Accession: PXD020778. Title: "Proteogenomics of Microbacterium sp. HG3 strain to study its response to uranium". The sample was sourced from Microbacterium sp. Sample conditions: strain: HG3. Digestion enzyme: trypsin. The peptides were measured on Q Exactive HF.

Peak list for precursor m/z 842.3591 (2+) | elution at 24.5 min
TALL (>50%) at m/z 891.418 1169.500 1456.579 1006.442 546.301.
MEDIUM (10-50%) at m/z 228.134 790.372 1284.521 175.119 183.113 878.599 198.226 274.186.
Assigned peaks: 175.119 [y(1) +R]; 274.186 [y(2) +V]; 546.301 [y(5) +GTN]; 790.372 [y(7) +ED]; 891.418 [y(8) +T]; 1006.442 [y(9) +D]; 1169.500 [y(10) +Y]; 1284.521 [y(11) +D]; 1456.579 [y(13) +GD]; 228.134 [b(2) +IN]
Possible identities: {"INGDDYDTEDGTNVR": "very high, 99%"}
Chemical formula: C67H102N20O31; Mass error: +1.0 ppm; Share of listed intensity explained: 88%; Bond coverage: 9 of 14; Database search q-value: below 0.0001; Neutral mass: 1682.704 Da; Order taken from the database: I1-N2, G3-D4, E9-D10, G11-N13